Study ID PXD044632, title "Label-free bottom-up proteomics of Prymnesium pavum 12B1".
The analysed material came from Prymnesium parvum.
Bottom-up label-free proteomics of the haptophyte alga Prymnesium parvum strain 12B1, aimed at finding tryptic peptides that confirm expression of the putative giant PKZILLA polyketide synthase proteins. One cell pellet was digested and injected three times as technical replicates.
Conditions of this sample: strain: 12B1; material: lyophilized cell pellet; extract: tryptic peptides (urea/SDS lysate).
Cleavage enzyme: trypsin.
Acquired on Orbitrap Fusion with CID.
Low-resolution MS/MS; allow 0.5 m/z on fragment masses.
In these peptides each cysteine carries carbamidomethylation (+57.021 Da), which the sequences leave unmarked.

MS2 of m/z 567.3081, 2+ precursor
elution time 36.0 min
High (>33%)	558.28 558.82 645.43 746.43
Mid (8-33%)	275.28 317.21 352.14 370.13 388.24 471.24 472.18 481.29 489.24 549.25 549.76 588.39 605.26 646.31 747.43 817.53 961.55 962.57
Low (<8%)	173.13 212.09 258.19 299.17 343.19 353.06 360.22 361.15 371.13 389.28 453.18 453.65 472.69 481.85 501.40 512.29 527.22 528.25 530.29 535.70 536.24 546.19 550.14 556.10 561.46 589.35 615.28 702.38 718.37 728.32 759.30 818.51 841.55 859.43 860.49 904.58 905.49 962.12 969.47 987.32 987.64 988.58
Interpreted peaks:
  173.13 b2
  212.09 b3-H2O
  258.19 y2-NH3
  275.28 y2
  299.17 b4-H2O
  317.21 b4
  360.22 a5
  370.13 b5-H2O
  371.13 b5-H2O M+1
  388.24 b5 or y3
  471.24 b6-H2O
  481.29 y10++
  489.24 b6
  501.40 y4
  528.25 b7-H2O
  546.19 b7
  558.28 p-H2O++
  588.39 y5
  589.35 y5 M+1
  615.28 b8-H2O
  645.43 y6
  646.31 y6 M+1
  718.37 a9
  746.43 y7
  747.43 y7 M+1
  817.53 y8
  818.51 y8 M+1
  841.55 b10-H2O
  859.43 b10
  860.49 b10 M+1
  904.58 y9
  961.55 y10
  969.47 b11-H2O
  987.64 b11
Assignment: ATGSATGSLLQK - high
Mods: none
Molecular formula: C47H84N14O18
Mass error: -6.3 ppm
Matched intensity: 66%
Observed mass: 1132.602 Da